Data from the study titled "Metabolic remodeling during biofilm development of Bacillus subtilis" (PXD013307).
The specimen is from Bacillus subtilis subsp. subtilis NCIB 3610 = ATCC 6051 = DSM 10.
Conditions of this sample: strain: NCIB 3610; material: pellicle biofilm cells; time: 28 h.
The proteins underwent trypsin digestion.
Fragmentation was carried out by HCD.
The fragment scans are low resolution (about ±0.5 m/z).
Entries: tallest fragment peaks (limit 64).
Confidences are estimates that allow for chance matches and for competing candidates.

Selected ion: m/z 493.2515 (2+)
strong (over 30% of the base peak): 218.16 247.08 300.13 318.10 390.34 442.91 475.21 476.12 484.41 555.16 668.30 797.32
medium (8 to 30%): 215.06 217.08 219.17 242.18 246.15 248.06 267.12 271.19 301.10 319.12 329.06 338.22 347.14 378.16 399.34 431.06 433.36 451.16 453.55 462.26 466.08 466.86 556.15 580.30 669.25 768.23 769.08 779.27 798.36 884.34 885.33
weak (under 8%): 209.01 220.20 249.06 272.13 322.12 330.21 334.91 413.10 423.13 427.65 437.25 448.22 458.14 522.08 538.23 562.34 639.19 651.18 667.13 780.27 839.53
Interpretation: TSELAHEAK, probability 99%
Elemental formula: C41H68N12O16; Calculated mass: 984.4876 Da; Precursor error: +0.8 ppm; Intensity explained: 56%; Protein's organism: Bacillus subtilis
Assigned peaks:
218.16,y2
300.13,b3-H2O
318.10,b3
347.14,y3
399.34,y7^2
413.10,b4-H2O
431.06,b4
442.91,y8^2
484.41,prec-H2O^2
538.23,y5-NH3
555.16,y5
556.15,y5 M+1
639.19,b6
668.30,y6
669.25,y6 M+1
768.23,b7
769.08,b7 M+1
797.32,y7
798.36,y7 M+1
884.34,y8
885.33,y8 M+1